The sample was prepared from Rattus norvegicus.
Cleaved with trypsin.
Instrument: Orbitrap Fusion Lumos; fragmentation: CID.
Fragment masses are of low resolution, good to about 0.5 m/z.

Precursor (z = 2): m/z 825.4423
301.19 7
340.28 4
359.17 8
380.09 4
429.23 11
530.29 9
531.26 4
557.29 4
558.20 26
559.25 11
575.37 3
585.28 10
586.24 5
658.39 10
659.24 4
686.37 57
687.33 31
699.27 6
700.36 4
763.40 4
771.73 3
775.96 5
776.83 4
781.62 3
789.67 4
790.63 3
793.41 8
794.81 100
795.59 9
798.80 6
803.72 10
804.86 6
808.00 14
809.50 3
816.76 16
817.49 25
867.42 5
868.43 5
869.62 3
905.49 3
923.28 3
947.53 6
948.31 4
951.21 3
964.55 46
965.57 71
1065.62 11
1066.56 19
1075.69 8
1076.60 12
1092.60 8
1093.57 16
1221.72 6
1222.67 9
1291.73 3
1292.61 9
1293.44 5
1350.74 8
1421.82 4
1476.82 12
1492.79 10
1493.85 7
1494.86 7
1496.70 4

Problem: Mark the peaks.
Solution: 359.17 -> y3, 585.28 -> y5, 699.27 -> y6, 867.42 -> y8, 964.55 -> y9, 1092.60 -> y10, 1221.72 -> y11, 301.19 -> b1, 429.23 -> b2, 558.20 -> b3, 686.37 -> b4, 1065.62 -> b8, 1291.73 -> b10, 947.53 -> y9-NH3, 530.29 -> a3, 658.39 -> a4, 816.76 -> precursor-H2O(2+), 559.25 -> b3 isotope, 687.33 -> b4 isotope

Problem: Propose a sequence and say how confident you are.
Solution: [TMT6plex]-AQEQPPANPEALR
Match confidence: almost certain

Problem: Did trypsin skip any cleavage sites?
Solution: None were missed.

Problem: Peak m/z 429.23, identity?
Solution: m/z 429.23 corresponds to b2, i.e. the first 2 residues (AQ), charge 1+.

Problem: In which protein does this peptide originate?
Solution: Proline dehydrogenase (Prodh, F1MAR6), residues 52 to 64.

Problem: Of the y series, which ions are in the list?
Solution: y3, y5, y6, y8, y9, y10 and y11.